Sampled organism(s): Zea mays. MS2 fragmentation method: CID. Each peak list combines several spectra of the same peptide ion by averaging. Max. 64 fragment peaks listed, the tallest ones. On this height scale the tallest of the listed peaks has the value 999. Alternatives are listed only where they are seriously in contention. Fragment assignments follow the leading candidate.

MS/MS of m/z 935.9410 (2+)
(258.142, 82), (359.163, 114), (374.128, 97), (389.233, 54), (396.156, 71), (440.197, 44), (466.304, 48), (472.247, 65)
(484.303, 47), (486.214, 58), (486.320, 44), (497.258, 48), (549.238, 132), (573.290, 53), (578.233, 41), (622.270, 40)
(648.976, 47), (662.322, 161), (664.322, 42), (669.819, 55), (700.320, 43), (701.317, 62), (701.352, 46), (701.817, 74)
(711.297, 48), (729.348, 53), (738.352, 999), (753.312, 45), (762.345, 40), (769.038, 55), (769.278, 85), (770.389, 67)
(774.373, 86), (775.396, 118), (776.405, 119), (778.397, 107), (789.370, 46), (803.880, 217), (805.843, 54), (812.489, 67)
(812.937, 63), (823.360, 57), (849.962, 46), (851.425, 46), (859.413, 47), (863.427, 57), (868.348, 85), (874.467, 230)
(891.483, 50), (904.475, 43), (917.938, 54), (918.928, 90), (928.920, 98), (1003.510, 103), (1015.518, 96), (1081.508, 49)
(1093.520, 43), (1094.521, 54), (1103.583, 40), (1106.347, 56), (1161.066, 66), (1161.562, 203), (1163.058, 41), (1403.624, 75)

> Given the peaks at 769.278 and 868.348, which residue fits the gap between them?
Measured gap 99.070 versus residue mass 99.068: a match to valine (V).

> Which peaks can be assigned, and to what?
y4+ (549.24); y5+ (662.32); y6+ (775.40); y7+ (874.47); y8+ (1003.51); y12++ (738.35); y13++ (803.88); b3+ (396.16); b6+ (769.28); b7+ (868.35); y12-H2O++ (729.35); PEM[+15.9949] internal (374.13); PEM[+15.9949]VEV internal (701.32); y6+ iso1 (776.41)

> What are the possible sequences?
TYMPEM[+15.9949]VEVLIDC[+57.0215]VR
How sure: 0.99